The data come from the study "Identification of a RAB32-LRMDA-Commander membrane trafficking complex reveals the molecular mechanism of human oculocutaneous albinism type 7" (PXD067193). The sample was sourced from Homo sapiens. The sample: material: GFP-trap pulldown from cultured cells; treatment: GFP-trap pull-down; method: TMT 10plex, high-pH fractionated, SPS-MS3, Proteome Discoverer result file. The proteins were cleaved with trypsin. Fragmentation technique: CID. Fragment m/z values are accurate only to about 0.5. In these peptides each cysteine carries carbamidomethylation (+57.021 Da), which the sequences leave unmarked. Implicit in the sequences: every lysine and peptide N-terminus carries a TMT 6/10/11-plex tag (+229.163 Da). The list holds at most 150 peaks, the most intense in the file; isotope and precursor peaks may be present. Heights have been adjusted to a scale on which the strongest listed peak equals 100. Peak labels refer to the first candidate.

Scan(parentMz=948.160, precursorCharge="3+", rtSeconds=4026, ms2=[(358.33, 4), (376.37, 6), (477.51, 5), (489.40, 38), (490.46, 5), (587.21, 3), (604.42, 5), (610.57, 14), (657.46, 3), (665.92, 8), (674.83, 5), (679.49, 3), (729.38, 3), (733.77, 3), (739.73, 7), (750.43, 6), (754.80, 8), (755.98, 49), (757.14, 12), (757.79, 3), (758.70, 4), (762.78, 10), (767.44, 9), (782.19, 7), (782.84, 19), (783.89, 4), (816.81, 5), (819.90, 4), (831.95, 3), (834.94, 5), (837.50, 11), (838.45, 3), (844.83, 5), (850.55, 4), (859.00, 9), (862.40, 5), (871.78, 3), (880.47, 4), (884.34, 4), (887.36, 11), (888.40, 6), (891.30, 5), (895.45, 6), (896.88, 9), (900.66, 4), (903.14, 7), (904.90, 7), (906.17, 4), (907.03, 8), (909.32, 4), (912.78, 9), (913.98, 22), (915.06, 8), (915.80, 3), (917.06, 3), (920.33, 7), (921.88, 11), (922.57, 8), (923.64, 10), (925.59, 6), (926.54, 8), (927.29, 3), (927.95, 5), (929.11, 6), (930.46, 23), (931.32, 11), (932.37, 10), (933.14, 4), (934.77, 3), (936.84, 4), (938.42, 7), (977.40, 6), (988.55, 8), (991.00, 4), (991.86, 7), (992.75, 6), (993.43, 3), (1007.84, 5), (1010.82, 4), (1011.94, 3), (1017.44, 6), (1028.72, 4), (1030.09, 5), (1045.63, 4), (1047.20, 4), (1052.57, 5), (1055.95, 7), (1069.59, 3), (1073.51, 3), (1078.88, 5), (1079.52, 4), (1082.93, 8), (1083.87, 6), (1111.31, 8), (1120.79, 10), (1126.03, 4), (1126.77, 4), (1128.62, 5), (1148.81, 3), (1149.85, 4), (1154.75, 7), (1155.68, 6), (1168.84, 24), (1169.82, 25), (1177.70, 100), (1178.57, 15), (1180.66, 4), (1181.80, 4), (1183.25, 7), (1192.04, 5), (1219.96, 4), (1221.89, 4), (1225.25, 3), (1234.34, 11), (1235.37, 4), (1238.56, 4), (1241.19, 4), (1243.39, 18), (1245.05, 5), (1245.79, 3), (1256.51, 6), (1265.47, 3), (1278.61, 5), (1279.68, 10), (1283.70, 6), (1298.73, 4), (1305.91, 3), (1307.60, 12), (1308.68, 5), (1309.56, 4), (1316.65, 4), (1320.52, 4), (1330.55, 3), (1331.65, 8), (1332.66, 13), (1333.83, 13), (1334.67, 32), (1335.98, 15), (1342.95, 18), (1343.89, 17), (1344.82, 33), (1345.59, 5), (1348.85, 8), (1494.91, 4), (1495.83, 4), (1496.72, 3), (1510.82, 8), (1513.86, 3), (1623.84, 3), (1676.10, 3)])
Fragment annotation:
376.37: y1
489.40: y2
490.46: y2 iso1
604.42: y3
610.57: y6²⁺ or b10-H2O²⁺
679.49: b4
750.43: b5
837.50: b6
838.45: b6 iso1
862.40: y5
1052.57: b8
1169.82: y17²⁺
1177.70: b17²⁺
1180.66: b9
1234.34: b18²⁺ or y18-H2O²⁺
1243.39: y18²⁺
1348.85: y7
1623.84: b13
Possible sequences:
- QFSSASSQQGQEEKEEDLK (very high)
Elemental formula: C112[13C]12H199N28[15N]3O44
Calculated mass: 2841.4601 Da
Backbone bonds with an ion: 13 of 18
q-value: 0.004
Organism: Homo sapiens
Precursor neutral mass: 2841.458 Da
Order not fixed by the main ion series: S7-Q8, G10-E12